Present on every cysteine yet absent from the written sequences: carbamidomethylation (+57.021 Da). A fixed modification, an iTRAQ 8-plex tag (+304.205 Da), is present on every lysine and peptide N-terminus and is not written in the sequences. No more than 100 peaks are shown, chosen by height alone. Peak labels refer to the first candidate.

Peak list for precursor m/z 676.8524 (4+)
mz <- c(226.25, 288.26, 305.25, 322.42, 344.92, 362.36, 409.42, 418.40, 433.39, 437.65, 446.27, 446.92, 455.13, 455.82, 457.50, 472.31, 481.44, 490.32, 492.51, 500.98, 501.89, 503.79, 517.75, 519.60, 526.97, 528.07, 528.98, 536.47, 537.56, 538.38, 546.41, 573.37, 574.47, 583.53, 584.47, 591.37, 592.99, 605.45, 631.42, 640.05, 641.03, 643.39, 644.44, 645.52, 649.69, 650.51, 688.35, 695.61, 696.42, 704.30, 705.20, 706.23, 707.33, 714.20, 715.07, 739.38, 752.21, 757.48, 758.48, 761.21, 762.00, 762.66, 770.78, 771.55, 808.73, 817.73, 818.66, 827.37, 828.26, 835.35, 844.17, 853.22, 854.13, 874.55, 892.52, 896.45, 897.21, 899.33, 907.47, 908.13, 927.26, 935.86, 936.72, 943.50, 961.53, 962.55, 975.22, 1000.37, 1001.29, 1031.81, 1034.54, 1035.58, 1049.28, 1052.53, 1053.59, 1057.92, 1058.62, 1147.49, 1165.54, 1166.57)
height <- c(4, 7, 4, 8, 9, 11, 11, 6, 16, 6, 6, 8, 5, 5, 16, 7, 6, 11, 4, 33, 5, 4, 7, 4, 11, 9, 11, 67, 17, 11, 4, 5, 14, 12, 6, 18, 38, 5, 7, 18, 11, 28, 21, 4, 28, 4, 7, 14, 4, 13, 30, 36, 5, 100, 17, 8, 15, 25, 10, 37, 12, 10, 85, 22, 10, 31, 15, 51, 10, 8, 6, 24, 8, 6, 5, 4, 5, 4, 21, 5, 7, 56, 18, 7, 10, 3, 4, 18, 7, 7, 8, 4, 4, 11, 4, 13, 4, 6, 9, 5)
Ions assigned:
y2 288.26
y4 546.41
y5 643.39
y6 757.48
y7(2+) 457.50
y8(2+) 500.98
y9(2+) 536.47
y10(2+) 592.99
y11(2+) 649.69
y12(2+) 714.20
y13(2+) 770.78
y14(2+) 827.37
y15(2+) 907.47
y16(2+) 935.86
y18(2+) 1057.92
b1 362.36
b2 433.39
b3 490.32
b4 591.37
b5 706.23
b6 835.35
b7 892.52
b8 1052.53
b9 1165.54
b11(2+) 704.30
b12(2+) 761.21
b13(2+) 817.73
b14(2+) 853.22
b17(2+) 1031.81
b3-18 472.31
b4-18 573.37
b5-18 688.35
b7-18 874.55
b8-18 1034.54
b11-18(2+) 695.61
b13-18(2+) 808.73
y17(2+) or y8 1000.37
b5 13C 707.33
y6 13C 758.48
b8-18 13C 1035.58
Candidates:
- GAGTDEGCLIEILASRNPEEIR: confident, 99%
Modifications: only the fixed ones
Chemical formula: C106[13C]7H190N33[15N]O40S
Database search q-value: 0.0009
Observed mass: 2703.380 Da

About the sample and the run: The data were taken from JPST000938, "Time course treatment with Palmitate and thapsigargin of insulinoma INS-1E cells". The sample is from Rattus rattus. The sample: material: INS-1E insulinoma cells; strain: INS-1E. Enzyme used for proteolysis: trypsin. Run on LTQ Orbitrap Velos, fragmented with CID. Fragment m/z values are accurate only to about 0.5.